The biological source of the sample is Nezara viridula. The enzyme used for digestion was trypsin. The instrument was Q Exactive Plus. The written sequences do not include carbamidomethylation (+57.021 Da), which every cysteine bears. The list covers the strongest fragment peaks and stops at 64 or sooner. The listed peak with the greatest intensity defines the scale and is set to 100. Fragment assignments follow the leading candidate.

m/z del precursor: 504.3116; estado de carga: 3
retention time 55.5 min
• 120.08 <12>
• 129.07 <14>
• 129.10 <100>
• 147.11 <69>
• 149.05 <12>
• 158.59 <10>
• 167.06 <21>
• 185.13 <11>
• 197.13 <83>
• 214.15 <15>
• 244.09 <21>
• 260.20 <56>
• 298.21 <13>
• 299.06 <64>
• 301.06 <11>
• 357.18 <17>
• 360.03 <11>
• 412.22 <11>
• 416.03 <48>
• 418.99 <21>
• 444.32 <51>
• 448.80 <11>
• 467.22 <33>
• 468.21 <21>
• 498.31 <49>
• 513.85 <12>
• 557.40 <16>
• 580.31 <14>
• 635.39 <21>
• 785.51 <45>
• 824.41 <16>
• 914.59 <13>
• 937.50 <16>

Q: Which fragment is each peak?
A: [(129.10, "y1-18"), (147.11, "y1"), (185.13, "internal-LA"), (214.15, "a2"), (244.09, "internal-NE"), (260.20, "y2"), (298.21, "internal-LLA"), (357.18, "internal-INE"), (412.22, "b7-18^2+"), (444.32, "y4"), (448.80, "y8-17^2+"), (467.22, "b4-18"), (468.21, "b4-17"), (498.31, "prec-18^3+"), (513.85, "y9^2+"), (557.40, "y5"), (580.31, "b5-18"), (635.39, "y11^2+"), (785.51, "y7"), (824.41, "b7-17"), (937.50, "b8-17")]

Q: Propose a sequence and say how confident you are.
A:
#1 QINEIKDLLAILK (confident, 99%)

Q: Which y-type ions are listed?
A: y1, y2, y4, y5, y7, y9 and y11.

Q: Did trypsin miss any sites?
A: Yes, 1; the enzyme did not cut after K6.

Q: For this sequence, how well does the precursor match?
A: Taking 504.3116 as the calculated m/z, the error equals 0.0 ppm.

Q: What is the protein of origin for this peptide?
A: Aminoacyl tRNA synthase complex-interacting multifunctional protein 2 (NEZAVI_LOCUS12469, A0A9P0HL08), residues 58 to 70.